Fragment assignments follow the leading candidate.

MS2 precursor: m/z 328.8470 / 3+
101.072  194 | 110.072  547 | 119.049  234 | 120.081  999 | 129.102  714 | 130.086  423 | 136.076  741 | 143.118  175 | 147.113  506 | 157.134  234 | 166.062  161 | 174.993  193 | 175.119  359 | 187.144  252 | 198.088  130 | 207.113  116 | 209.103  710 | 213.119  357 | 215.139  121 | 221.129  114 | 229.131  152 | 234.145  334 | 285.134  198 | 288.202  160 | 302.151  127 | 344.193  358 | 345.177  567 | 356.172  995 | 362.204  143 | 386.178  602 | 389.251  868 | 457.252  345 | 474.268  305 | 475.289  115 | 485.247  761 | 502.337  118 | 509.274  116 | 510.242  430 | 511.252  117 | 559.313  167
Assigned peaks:
101.07	immonium Q
110.07	immonium H
120.08	immonium F
129.10	y1-H2O
130.09	y1-NH3
147.11	y1
209.10	b2
234.15	y2
285.13	internal-HF
302.15	internal-FPG
344.19	y3-H2O
345.18	y3-NH3
356.17	b3
362.20	y3
457.25	y8++
475.29	y4
510.24	b5
Top candidate: AHFPGLQSK 0.99
Modified residues: none | Calculated monoisotopic mass: 983.5189 Da | Bond coverage: 7 of 8 | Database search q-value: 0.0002 | Protein: SRC kinase signaling inhibitor 1 (Srcin1, Q9QWI6) | Position in protein: 845-853 | Species: Mus musculus | Residues the ladder does not order: P4-G5
Likely interfering peptide: NRDVITLR (3+), giving y1 175.12, y2 288.20, b3 386.18, y3 389.25, b4 485.25, y4 502.34

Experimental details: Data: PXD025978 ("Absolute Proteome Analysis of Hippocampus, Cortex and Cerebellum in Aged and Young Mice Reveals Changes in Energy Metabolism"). The sample comes from Mus musculus. Enzyme: trypsin. These are HCD spectra acquired on Q Exactive HF.